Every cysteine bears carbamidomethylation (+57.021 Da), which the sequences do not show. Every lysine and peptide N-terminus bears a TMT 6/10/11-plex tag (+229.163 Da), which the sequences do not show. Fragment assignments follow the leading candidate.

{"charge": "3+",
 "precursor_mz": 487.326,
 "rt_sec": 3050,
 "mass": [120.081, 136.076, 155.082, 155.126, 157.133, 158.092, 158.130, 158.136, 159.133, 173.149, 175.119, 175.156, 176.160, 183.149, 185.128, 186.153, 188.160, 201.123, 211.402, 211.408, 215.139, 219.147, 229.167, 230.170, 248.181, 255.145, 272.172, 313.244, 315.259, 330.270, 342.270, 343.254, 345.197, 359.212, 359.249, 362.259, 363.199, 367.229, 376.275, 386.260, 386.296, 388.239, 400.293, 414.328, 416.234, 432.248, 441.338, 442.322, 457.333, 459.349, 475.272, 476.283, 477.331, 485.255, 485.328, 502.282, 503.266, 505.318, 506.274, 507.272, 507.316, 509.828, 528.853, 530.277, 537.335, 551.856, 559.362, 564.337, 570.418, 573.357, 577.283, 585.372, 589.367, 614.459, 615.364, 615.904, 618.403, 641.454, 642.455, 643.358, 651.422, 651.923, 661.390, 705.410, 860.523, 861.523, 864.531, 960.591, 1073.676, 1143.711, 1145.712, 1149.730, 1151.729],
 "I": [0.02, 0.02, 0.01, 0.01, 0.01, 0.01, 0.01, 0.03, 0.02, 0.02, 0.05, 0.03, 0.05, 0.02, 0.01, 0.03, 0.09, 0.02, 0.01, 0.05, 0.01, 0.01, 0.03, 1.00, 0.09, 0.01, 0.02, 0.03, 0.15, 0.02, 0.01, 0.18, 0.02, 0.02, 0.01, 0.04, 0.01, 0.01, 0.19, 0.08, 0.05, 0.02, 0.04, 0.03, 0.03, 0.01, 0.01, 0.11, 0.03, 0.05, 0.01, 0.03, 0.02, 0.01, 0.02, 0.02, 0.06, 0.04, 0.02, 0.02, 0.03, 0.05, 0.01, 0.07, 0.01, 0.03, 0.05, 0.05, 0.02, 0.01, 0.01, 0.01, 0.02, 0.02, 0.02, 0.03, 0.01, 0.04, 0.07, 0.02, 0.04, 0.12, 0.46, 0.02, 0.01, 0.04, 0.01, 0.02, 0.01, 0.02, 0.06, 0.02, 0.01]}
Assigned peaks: [(376.28, "y1"), (507.32, "y2"), (564.34, "y3"), (661.39, "y4"), (509.83, "y5^2+"), (559.36, "y6^2+"), (343.25, "b1"), (442.32, "b2"), (400.29, "b3^2+"), (477.33, "b5^2+"), (359.25, "y1-17"), (315.26, "a1"), (414.33, "a2"), (230.17, "whole tag")]
Ranked matches:
- IVKPGMK, 99%
Monoisotopic mass: 1458.9565 Da
Intensity explained: 52%
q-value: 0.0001
Protein's organism: Mus musculus
Order not fixed by the main ion series: none

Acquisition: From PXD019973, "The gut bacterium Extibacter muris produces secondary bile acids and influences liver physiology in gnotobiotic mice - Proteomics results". The sample is from Mus musculus. Conditions of this sample: material: liver. Proteolysis: trypsin. The instrument was Q Exactive HF.